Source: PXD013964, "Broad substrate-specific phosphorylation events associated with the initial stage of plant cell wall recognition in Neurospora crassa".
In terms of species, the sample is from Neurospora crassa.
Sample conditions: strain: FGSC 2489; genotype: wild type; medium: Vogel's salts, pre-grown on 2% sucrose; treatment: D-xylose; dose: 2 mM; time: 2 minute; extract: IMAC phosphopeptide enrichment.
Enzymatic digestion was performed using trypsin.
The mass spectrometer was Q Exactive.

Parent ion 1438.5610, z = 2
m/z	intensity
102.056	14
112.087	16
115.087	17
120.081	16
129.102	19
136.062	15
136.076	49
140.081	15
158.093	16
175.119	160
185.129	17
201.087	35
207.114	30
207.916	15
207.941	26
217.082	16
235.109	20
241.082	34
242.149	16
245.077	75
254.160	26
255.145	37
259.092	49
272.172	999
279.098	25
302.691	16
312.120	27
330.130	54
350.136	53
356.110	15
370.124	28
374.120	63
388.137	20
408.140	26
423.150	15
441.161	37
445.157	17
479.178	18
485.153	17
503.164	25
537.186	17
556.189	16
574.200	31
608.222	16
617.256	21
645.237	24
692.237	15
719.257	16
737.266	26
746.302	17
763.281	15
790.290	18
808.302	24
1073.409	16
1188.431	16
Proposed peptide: AYDEEEALGLADLAEDS(+79.97)EEEDDDPR, probability 99%
Matched intensity: 87% | Bonds covered: 10 of 24
Marked peaks: {"imm(E)": 102.056, "imm(R-NH3)": 112.087, "imm(Y)": 136.076, "y1-NH3+": 158.093, "y1+": 175.119, "internal AL": 185.129, "internal EA": 201.087, "a2+": 207.114, "internal DE-CO": 217.082, "b2+": 235.109, "internal EE-H2O": 241.082, "internal ALG": 242.149, "internal DE": 245.077, "y2-H2O+": 254.160, "y2-NH3+": 255.145, "internal EE": 259.092, "y2+": 272.172, "internal YD": 279.098, "internal EEA-H2O": 312.120, "internal EEA": 330.130, "b3+": 350.136, "internal DEE-H2O": 356.110, "internal EEE-H2O": 370.124, "internal DEE": 374.120, "internal EEE": 388.137, "internal YDE": 408.140, "b4+": 479.178, "internal DEEE": 503.164, "internal YDEE": 537.186, "b5+": 608.222, "y5+": 617.256, "b6-H2O+": 719.257, "b6+": 737.266, "y6+": 746.302, "b7-H2O+": 790.290, "b7+": 808.302, "y9-H3PO4+": 1073.409, "y10-H3PO4+": 1188.431}